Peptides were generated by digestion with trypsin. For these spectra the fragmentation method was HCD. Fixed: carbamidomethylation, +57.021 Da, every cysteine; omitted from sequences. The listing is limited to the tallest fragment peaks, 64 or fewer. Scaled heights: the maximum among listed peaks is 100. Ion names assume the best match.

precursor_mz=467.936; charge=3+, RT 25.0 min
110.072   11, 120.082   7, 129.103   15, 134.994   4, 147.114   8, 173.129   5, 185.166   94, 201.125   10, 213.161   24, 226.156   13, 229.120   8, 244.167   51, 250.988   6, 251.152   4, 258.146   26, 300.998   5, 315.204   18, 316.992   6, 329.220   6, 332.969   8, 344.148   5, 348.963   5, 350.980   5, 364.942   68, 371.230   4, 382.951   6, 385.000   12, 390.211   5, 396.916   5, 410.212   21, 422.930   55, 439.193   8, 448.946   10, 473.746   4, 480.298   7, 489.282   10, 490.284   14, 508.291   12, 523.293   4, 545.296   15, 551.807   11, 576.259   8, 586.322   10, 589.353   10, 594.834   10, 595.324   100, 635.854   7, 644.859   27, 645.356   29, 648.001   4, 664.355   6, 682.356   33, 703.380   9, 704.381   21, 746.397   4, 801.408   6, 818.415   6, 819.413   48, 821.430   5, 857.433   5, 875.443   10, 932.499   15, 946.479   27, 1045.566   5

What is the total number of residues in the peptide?
The peptide is 13 residues long.

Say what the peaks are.
110.072 imm H, 129.103 y1-H2O, 147.114 y1, 185.166 a2, 213.161 b2, 226.156 y2-H2O, 244.167 y2, 251.152 internal IH, 258.146 internal SGI, 315.204 y3, 371.230 internal SGII, 410.212 y7(2+), 439.193 internal HTQ[Deamidated]A, 523.293 y9(2+), 545.296 y5, 551.807 y10(2+), 586.322 y11-H2O(2+), 595.324 y11(2+), 635.854 y12-H2O(2+), 644.859 y12(2+), 645.356 y12(2+) 13C, 682.356 y6, 801.408 y7-H2O, 819.413 y7, 932.499 y8

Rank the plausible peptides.
IVSGIIHHTQ[Deamidated]APK (almost certain)

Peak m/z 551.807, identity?
m/z 551.807 = y10(2+); the last 10 residues (GIIHHTQAPK), charge 2+.

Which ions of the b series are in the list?
b2.

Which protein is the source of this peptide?
Myotubularin-related protein 12 (MTMR12, Q9C0I1), residues 164 to 176.